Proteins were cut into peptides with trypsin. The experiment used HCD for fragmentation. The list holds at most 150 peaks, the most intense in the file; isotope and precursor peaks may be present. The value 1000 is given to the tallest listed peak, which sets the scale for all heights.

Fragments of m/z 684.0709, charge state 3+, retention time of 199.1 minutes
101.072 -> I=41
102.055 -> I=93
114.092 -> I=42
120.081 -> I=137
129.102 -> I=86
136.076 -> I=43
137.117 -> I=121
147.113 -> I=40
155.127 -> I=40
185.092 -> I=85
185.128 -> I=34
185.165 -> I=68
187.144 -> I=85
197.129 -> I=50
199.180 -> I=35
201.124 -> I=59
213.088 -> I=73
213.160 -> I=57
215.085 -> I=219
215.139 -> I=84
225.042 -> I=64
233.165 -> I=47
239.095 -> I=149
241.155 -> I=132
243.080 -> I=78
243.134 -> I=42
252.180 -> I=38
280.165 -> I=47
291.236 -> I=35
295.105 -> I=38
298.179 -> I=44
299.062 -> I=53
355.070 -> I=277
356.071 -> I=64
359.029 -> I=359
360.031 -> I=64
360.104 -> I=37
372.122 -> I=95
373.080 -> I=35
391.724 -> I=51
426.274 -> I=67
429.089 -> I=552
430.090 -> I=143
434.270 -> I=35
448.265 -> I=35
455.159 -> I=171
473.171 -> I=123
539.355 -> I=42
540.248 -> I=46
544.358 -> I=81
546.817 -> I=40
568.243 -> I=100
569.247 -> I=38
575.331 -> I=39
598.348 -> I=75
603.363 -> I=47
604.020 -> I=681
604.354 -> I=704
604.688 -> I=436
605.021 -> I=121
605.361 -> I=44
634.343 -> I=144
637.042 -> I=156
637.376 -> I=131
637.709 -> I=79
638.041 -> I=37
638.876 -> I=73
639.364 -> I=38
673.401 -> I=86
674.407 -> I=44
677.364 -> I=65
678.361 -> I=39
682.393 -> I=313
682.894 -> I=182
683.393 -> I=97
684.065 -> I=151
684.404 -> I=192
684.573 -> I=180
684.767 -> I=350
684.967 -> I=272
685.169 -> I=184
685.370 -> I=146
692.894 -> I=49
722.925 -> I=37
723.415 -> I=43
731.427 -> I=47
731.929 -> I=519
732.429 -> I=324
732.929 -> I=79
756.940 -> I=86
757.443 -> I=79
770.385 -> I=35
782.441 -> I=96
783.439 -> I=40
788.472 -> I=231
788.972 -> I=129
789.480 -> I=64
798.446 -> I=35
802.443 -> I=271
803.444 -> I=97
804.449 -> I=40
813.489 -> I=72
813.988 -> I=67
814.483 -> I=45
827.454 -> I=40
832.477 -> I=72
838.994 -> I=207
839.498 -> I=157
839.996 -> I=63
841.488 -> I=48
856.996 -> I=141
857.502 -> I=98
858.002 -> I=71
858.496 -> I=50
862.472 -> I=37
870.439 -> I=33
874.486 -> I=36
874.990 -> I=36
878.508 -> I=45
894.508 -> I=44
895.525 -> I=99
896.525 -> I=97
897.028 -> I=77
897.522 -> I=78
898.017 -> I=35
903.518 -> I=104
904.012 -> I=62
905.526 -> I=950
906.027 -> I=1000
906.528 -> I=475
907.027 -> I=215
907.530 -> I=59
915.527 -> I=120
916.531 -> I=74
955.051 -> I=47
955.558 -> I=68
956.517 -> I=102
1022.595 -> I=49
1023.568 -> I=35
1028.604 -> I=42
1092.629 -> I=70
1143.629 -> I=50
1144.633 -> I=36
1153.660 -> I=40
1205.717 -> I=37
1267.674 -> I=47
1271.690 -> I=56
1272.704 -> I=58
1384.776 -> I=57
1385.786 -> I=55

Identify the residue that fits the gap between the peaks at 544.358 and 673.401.
They sit 129.043 apart, and that matches glutamate (E) (residue mass 129.043).

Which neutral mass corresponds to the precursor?
Using (m/z − 1.00728) × 3, the mass is 2049.191 Da.

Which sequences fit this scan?
[+42.0106]-VVPSLKLQDLIEEIRGAK
How sure: 99%

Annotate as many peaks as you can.
147.113 y1
544.358 y5
673.401 y6
802.443 y7
915.527 y8
1028.604 y9
1143.629 y10
1271.690 y11
1384.776 y12
692.894 y12^2
756.940 y13^2
813.489 y14^2
856.996 y15^2
905.526 y16^2
604.020 y16^3
955.051 y17^2
637.042 y17^3
241.155 b2
1022.595 b9
129.102 y1-H2O
201.124 y2-NH3
114.092 a1
213.160 a2
684.065 precursor^3
426.274 internal PSLK
539.355 internal PSLKL
101.072 Imm-Q
102.055 Imm-E
604.354 y16^3+i
604.688 y16^3+2i
605.021 y16^3+3i
637.376 y17^3+i
637.709 y17^3+2i
638.041 y17^3+3i
674.407 y6+i
684.404 precursor^3+i
757.443 y13^2+i
803.444 y7+i
804.449 y7+2i
813.988 y14^2+i
814.483 y14^2+2i
857.502 y15^2+i
858.002 y15^2+2i
906.027 y16^2+i
906.528 y16^2+2i
907.027 y16^2+3i
916.531 y8+i
955.558 y17^2+i
1144.633 y10+i
1272.704 y11+i
1385.786 y12+i